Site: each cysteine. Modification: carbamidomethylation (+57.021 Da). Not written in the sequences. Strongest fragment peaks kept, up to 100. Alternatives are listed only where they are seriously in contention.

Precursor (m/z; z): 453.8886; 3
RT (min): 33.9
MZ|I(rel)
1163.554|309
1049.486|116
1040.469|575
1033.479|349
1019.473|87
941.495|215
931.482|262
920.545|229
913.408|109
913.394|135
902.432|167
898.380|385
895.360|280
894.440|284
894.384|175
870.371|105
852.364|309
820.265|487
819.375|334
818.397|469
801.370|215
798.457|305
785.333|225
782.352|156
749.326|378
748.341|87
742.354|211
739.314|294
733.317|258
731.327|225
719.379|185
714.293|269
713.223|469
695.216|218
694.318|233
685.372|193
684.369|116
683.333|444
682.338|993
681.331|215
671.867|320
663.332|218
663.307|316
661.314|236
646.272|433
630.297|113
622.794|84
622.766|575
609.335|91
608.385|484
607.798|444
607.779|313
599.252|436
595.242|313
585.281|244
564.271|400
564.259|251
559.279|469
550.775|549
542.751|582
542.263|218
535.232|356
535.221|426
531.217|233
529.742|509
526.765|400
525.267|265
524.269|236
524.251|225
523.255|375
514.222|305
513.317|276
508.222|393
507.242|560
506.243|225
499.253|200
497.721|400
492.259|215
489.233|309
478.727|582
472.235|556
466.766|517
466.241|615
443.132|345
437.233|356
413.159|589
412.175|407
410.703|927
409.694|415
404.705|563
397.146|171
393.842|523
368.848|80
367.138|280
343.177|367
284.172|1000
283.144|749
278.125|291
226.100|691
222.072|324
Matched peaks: 284.172 y2; 409.694 y6^2; 466.241 y7^2; 524.269 b4-18; 529.742 b8-18^2; 542.263 b4; 550.775 y8-17^2; 559.279 y8^2; 607.798 y9-17^2; 661.314 b5-18; 663.332 y5-18; 681.331 y5; 748.341 b6-18; 749.326 b6-17; 801.370 y6-17; 818.397 y6; 931.482 y7
Candidate: QNWLHSYFHK [high, 98%]
Precursor error: -5.9 ppm; Bond coverage: 5 of 9; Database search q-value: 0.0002; Protein match: Tyrosyl-DNA phosphodiesterase 1 (TDP1, Q9NUW8); Species: Homo sapiens; Precursor neutral mass: 1358.644 Da; Order not fixed by the main ion series: Q1-N2, S6-F8, H9-K10

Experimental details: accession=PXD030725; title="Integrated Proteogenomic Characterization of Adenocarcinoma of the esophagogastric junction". Biological source: Homo sapiens. Recorded for this sample: material: esophagogastric junction tissue. Enzymatic digestion was performed using trypsin. Note that the instrument was autoflex.